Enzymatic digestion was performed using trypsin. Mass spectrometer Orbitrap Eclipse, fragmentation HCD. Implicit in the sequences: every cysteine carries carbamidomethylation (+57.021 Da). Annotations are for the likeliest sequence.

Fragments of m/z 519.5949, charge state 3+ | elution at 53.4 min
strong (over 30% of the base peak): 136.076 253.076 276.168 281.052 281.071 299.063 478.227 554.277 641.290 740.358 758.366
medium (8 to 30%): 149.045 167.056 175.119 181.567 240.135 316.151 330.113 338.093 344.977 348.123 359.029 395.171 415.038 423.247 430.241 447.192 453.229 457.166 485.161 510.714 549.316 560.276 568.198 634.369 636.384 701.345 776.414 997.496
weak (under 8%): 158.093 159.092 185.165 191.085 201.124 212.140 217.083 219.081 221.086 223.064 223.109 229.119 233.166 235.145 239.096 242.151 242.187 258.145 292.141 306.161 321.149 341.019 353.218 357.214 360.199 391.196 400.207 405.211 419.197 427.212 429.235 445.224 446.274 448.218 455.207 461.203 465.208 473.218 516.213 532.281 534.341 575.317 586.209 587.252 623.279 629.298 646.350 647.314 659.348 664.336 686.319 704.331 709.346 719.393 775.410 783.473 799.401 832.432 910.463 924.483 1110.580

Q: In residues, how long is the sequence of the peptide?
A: It contains 13 residues.

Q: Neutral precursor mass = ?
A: 1555.763 Da; that is (m/z − 1.00728) times 3.

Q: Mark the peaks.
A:
ion	m/z
y1 +R	175.119
y2 +T	276.168
y3 +D	391.196
y4 +S	478.227
y5 +Y	641.290
y5++	321.149
y6 +V	740.358
y7 +K[+42.0106]	910.463
y8 +S	997.496
y9 +I	1110.580
b2 +MS	219.081
b3 +E	348.123
b4 +V	447.192
b5 +I	560.276
b6 +S	647.314
y1-NH3	158.093
y4-NH3	461.203
y5-H2O	623.279
b3-H2O	330.113
b6-H2O	629.298
b7-H2O	799.401
b7-H2O++	400.207
a2	191.085
a4	419.197
a5	532.281
int. SEV	316.151
int. SK[+42.0106]V	357.214
int. SEVI	429.235
Imm-Y	136.076

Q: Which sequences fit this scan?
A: MSEVISK[+42.0106]VYSDTR [0.99]